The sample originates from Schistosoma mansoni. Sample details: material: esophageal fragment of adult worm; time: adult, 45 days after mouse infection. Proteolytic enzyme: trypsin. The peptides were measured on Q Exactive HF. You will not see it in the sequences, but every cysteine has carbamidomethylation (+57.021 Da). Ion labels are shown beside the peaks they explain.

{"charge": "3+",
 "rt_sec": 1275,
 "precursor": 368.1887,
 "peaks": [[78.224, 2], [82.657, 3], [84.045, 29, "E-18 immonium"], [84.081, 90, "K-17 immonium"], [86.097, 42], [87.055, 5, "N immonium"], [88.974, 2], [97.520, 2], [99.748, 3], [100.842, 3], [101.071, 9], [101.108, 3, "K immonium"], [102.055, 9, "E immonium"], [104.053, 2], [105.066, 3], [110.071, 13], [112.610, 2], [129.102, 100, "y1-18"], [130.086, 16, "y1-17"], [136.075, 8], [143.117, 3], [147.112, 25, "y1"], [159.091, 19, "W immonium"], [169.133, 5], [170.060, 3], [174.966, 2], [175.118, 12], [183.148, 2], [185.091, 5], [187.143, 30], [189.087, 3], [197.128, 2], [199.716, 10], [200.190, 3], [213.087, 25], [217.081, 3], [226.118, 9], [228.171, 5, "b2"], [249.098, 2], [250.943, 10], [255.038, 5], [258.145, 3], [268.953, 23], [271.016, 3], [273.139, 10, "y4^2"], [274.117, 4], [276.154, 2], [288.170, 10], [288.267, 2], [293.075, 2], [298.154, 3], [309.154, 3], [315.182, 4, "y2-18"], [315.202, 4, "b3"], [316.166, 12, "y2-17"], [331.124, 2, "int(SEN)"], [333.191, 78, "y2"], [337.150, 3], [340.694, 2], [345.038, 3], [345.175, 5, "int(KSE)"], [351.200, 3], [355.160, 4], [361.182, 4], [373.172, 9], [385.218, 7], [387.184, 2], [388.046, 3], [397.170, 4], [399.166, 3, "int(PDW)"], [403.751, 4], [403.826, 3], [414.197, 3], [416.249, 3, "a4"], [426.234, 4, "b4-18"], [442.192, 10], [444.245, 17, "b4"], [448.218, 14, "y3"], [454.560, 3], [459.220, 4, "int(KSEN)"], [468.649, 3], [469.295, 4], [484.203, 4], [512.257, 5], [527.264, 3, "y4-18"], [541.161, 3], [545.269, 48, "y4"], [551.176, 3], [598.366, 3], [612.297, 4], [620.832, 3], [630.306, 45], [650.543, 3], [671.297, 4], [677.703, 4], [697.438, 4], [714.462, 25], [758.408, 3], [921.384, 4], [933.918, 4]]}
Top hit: VKSENPDWK [very strong]
Mods: none; From protein: High mobility group B1 (HMGB1, Q6RYS1); Precursor neutral mass: 1101.544 Da; Order taken from the database: V1-K2